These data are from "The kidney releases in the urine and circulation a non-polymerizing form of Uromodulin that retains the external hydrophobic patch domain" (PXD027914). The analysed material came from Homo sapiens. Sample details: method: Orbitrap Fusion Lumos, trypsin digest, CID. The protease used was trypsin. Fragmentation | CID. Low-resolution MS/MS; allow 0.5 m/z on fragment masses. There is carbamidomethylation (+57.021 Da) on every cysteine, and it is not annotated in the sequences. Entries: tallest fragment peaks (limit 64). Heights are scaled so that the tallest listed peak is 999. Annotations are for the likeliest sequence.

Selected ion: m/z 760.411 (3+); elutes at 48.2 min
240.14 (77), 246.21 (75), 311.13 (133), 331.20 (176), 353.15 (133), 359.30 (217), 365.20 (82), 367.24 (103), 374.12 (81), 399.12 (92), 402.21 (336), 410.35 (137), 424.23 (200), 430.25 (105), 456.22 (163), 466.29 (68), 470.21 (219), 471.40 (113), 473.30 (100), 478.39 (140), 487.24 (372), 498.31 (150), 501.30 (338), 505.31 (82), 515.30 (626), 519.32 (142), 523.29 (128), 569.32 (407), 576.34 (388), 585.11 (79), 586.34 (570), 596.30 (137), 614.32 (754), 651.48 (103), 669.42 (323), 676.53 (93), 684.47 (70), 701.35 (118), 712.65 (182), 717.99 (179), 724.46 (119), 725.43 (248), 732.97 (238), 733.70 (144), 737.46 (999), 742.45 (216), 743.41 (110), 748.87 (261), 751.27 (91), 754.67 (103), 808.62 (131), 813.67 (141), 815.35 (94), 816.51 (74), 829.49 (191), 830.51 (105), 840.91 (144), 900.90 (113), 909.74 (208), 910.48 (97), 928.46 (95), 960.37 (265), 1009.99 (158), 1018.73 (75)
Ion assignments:
487.24,y4
701.35,y6 +TI
829.49,y7 +Q
676.53,y12²⁺
732.97,y13²⁺ +L
909.74,y16²⁺ +HTD
960.37,y17²⁺ +T
815.35,b7
928.46,b8 +L
1018.73,b18²⁺
684.47,y6-NH3
910.48,b8-H2O
840.91,y15²⁺ or b15²⁺
754.67,p-H2O³⁺
830.51,y7 M+1
Likeliest peptide: CTVTHTDLPSPLKQTISRPK
Match confidence: 0.99
PTMs: only the fixed ones; Chemical formula: C98H167N29O31S; Calculated monoisotopic mass: 2278.2104 Da; Intensity explained: 18%; Specificity: one end was not made by the enzyme; Residues whose order the peaks leave open: C1-V3, H5-D7, P9-K13, T15-I16, S17-R18, P19-K20